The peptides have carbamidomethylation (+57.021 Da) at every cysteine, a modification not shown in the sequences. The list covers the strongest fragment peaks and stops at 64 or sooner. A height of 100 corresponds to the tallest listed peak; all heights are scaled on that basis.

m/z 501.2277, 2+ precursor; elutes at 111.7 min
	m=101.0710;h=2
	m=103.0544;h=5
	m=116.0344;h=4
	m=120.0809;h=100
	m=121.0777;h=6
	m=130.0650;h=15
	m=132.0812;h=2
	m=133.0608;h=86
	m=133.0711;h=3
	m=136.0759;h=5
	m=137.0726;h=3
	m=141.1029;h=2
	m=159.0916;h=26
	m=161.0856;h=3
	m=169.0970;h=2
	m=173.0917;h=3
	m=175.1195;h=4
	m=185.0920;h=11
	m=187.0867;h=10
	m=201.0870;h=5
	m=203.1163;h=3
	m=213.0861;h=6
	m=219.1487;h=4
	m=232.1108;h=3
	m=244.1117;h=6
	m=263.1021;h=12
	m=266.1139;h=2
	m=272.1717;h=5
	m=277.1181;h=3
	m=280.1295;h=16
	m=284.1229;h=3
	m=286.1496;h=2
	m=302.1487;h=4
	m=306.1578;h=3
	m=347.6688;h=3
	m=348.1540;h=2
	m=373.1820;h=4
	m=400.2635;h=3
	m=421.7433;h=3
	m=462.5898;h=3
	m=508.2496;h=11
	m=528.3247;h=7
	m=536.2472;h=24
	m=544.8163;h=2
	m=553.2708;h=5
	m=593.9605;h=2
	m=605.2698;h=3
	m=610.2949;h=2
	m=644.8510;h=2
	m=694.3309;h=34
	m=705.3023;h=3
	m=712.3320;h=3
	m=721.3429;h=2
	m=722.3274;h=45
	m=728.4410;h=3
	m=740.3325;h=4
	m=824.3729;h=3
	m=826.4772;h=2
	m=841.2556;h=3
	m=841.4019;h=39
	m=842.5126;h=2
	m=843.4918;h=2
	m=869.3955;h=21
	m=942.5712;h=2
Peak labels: y1 +N 133.06; y2 +F 280.13; b2 +RE 286.15; b3 +S 373.18; b4 +Y 536.25; b5 +W 722.33; b6 +F 869.40; y1-NH3 116.03; y2-NH3 263.10; b5-NH3 705.30; a4 508.25; a5 694.33; a6 841.40; F immonium 120.08; Y immonium 136.08; W immonium 159.09
Hits: {"RESYWFN": 0.95}
Mods: none | Chemical formula: C47H60N12O13 | Theoretical neutral mass: 1000.4403 Da | Precursor mass error: +0.6 ppm | Specificity: one end was not made by the enzyme

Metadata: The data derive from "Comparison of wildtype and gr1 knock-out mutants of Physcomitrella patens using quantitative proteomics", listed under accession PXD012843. The sample analysed here came from Physcomitrium patens. The proteins underwent trypsin digestion. Data were collected with HCD fragmentation on Q Exactive.